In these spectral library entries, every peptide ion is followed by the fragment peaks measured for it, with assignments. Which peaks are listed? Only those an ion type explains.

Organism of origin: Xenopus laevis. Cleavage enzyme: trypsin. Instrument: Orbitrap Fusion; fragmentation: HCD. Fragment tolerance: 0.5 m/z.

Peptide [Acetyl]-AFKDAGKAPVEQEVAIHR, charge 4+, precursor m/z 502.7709
<peaks>
120.18 <105> (imm F)
175.08 <367> (y1)
248.61 <117> (y4^2)
312.13 <358> (y2)
393.24 <124> (y10^3)
425.24 <443> (y3)
426.27 <159> (y3 M+1)
496.25 <999> (y4)
497.31 <331> (y4 M+1)
595.28 <310> (y5)
642.92 <119> (b12^2)
689.30 <163> (y12^2)
707.42 <166> (b13^2)
724.36 <200> (y6)
725.37 <89> (y6 M+1)
813.41 <99> (b8-H2O)
831.45 <102> (b8)
852.47 <100> (y7)
981.42 <155> (y8)
</peaks>
Reliability: secure